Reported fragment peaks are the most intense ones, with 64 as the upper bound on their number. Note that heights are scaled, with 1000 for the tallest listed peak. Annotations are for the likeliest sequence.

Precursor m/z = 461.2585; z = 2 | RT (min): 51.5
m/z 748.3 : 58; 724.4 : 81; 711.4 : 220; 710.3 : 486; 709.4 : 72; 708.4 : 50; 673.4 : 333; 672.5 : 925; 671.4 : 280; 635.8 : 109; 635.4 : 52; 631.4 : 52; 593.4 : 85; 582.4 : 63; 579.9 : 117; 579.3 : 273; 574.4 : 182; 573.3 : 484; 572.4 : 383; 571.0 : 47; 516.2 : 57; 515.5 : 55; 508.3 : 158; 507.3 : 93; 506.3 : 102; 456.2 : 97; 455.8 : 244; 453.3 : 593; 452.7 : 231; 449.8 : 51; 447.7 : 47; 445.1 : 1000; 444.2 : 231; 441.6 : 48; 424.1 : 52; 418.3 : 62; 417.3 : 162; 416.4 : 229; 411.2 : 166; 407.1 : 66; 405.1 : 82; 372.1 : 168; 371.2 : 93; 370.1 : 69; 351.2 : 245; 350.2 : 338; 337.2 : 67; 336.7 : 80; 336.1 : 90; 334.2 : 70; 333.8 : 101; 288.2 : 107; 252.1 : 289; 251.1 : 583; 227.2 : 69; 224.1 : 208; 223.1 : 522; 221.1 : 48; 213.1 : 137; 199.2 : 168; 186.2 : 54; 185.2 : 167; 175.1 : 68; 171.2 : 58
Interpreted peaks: 175.1 [y1 +R] | 288.2 [y2 +I] | 416.4 [y3 +Q] | 515.5 [y4 +V] | 572.4 [y5 +G] | 671.4 [y6 +V] | 251.1 [b2 +SY] | 350.2 [b3 +V] | 407.1 [b4 +G] | 506.3 [b5 +V] | 223.1 [a2]
Proposed peptide: SYVGVQIR
Certainty: high, 99%
Not ruled out: none close
Modifications: none; Formula: C41H68N12O12; Monoisotopic mass: 920.5080 Da; Explained intensity: 23%; Bonds covered: 6 of 7; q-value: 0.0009; Protein's organism: Prymnesium parvum

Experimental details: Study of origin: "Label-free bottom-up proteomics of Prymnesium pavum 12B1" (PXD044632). Species of origin: Prymnesium parvum. Experimental condition: strain: 12B1; material: lyophilized cell pellet; extract: tryptic peptides (urea/SDS lysate). Protein cleavage by trypsin. Precursors were fragmented using CID; instrument: Orbitrap Fusion. Low-resolution MS/MS; allow 0.5 m/z on fragment masses.